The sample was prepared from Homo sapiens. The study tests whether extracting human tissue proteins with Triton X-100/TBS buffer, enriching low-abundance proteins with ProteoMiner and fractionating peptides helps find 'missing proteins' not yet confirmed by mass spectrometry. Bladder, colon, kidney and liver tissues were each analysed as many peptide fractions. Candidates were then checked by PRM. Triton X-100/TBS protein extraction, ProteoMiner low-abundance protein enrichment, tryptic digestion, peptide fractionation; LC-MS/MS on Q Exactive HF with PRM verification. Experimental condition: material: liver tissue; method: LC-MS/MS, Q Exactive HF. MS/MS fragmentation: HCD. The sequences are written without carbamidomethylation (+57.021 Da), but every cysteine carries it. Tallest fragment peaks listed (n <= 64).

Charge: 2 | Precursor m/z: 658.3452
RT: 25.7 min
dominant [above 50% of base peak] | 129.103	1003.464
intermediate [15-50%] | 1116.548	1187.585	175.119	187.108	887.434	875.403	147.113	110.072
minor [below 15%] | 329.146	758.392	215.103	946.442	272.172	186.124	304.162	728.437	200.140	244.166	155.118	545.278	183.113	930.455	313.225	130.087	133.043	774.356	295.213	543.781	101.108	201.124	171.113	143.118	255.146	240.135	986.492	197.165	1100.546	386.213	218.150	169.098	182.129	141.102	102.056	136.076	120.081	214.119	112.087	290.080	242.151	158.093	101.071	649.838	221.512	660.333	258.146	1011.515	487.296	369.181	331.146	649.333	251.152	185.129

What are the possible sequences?
KALGATDCLNPR [confident]

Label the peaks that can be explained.
1003.464 is y9, 1116.548 is y10, 1187.585 is y11, 175.119 is y1, 875.403 is y7, 946.442 is y8, 272.172 is y2, 200.140 is b2, 183.113 is b2-NH3, 313.225 is b3, 133.043 is imm(C(cam)), 774.356 is y6, 295.213 is b3-H2O, 101.108 is a1, 255.146 is y2-NH3, 386.213 is y3, 182.129 is b2-H2O, 112.087 is imm(R-NH3), 242.151 is int. ALG, 158.093 is y1-NH3, 649.838 is prec-H2O++ isotope, 649.333 is prec-H2O++
Another precursor seems to contribute: DVNVENVNQQR/2 at m/z 657.82, with 215.103 is b2, 329.146 is b3, 545.278 is y4, 758.392 is y6, 887.434 is y7, 1100.546 is y9